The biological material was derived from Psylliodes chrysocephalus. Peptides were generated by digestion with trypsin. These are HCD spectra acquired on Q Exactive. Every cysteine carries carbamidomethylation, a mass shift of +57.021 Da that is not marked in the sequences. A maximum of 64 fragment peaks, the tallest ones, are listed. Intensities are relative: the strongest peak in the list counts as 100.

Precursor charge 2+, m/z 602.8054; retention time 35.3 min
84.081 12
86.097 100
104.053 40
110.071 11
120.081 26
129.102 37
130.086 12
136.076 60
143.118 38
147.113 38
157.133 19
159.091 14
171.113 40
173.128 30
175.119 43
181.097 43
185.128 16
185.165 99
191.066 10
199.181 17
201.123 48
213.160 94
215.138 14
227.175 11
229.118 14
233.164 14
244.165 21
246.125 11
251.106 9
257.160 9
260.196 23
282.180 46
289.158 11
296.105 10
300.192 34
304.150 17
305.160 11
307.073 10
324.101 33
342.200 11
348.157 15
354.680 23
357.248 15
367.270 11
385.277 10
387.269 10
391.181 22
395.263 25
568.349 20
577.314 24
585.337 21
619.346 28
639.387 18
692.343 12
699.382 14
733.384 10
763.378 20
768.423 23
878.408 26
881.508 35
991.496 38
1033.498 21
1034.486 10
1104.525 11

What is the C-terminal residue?
K = lysine.

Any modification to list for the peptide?
No modification to report.

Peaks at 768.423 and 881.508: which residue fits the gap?
The peaks are 113.085 apart, matching leucine or isoleucine (L/I) with residue mass 113.084.

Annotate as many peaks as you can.
m/z 147.113: y1+
m/z 260.196: y2+
m/z 357.248: y3+
m/z 568.349: y5+
m/z 639.387: y6+
m/z 768.423: y7+
m/z 881.508: y8+
m/z 324.101: b2+
m/z 129.102: y1-H2O+
m/z 130.086: y1-NH3+
m/z 296.105: a2+
m/z 84.081: imm. K-NH3
m/z 86.097: imm. L/I
m/z 136.076: imm. Y

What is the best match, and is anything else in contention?
1. YCLEAPNPIK, probability 99%

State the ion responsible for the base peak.
The peak at m/z 86.097 is the ion imm. L/I, which here means the immonium ion of leucine or isoleucine.